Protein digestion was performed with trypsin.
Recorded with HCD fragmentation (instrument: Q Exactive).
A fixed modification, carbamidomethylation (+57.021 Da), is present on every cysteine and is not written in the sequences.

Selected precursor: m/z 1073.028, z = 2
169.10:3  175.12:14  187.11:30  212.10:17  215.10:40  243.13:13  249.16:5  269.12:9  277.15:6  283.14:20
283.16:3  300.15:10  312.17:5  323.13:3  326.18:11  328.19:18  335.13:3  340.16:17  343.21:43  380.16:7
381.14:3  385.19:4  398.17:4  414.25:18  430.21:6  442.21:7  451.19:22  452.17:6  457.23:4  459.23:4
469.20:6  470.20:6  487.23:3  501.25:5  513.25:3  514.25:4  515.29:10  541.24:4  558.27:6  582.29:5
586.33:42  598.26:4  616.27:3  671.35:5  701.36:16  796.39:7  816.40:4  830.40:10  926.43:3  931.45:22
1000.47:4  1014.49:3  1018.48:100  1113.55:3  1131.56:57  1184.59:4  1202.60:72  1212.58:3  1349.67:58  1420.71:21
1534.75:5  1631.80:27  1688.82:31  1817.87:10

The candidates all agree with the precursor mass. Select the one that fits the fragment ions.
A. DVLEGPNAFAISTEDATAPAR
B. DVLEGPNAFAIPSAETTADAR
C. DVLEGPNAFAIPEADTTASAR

DVLEGPNAFAISTEDATAPAR, option A.

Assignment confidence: 0.99
Identified fragments:
y1: 175.12
y3: 343.21
y4: 414.25
y5: 515.29
y6: 586.33
y7: 701.36
y8: 830.40
y9: 931.45
y10: 1018.48
y11: 1131.56
y12: 1202.60
y13: 1349.67
y14: 1420.71
y15: 1534.75
y16: 1631.80
y16++: 816.40
y17: 1688.82
y18: 1817.87
b2: 215.10
b3: 328.19
b4: 457.23
b5: 514.25
b8: 796.39
b10: 1014.49
y3-NH3: 326.18
y10-H2O: 1000.47
y11-H2O: 1113.55
y12-H2O: 1184.59
b9-NH3: 926.43
a2: 187.11
AP internal: 169.10
PN internal: 212.10
LE internal: 243.13
GPN internal: 269.12
PNA internal: 283.14
LEG internal: 300.15
GPNA internal: 340.16
EGPN internal: 398.17
PNAF internal: 430.21
PNAFA internal: 501.25